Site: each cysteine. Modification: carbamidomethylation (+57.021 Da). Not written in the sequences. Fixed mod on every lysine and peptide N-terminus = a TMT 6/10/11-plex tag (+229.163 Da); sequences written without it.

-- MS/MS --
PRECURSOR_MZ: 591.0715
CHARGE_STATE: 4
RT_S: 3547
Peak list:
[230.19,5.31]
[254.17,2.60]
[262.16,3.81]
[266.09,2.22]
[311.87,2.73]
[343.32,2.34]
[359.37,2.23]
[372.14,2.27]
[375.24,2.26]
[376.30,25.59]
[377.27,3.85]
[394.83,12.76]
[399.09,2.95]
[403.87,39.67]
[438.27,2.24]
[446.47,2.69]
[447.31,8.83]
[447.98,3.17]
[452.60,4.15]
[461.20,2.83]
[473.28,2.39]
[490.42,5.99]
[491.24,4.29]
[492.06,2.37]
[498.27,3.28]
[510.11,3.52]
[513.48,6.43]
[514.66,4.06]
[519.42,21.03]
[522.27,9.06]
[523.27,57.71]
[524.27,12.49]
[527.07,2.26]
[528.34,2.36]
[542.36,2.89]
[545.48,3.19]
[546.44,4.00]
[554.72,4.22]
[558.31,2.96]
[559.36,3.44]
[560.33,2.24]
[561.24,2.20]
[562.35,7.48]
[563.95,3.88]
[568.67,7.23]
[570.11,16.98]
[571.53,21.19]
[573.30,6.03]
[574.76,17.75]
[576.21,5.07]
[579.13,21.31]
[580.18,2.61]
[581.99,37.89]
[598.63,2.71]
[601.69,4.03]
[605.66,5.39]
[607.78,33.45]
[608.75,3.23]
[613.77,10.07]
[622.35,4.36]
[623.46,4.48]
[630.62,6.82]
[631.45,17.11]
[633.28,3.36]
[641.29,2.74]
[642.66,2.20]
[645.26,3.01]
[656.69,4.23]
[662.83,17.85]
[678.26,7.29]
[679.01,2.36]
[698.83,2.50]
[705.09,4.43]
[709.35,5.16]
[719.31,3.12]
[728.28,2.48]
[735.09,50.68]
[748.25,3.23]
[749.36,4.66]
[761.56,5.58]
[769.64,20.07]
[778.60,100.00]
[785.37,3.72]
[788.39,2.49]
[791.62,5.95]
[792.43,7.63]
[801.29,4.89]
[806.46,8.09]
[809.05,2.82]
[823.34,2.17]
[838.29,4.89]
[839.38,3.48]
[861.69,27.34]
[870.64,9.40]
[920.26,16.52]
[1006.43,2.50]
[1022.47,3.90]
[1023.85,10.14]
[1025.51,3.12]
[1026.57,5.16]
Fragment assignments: y1 at 376.30, y1 isotope at 377.27, y5^2 at 403.87, y6^2 at 447.31, b11^3 at 519.42, y2 or b2 at 523.27, b7^2 at 579.13, b14^3 at 613.77, y3 at 622.35, b15^3 at 662.83, y4 at 709.35, b10^2 at 735.09, b11-H2O^2 at 769.64, b11^2 at 778.60, y5 at 806.46, b13^2 at 870.64, y14^2 or b14^2 at 920.26
Proposed peptides:
1. HRLEDM[+15.9949]EQALSPSVFK: 0.98
Mods: oxidation on M6
Elemental formula: C98[13C]8H171N25[15N]2O31S
Calculated monoisotopic mass: 2360.2564 Da
Matched intensity: 46%
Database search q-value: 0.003
From protein: Plasma protease C1 inhibitor (SERPING1, P05155)
Precursor neutral mass: 2360.257 Da
Residues whose order the peaks leave open: H1-E7, Q8-L10

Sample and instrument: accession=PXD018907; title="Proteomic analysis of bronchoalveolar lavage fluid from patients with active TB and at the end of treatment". The sample was obtained from Homo sapiens. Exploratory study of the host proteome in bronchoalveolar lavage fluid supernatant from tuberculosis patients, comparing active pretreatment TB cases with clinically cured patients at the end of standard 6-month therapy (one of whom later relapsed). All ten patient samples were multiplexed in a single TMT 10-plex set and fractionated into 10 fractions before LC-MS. Conditions of this sample: material: bronchoalveolar lavage fluid supernatant; mixed groups: active TB pretreatment and end of treatment in one TMT set; extract: albumin and IgG depleted, C18 StageTip fractionated peptides; fraction: fraction 3. Digestion enzyme: trypsin. Note that the data were acquired on Orbitrap Fusion Lumos with CID fragmentation. The fragment scans are low resolution (about ±0.5 m/z).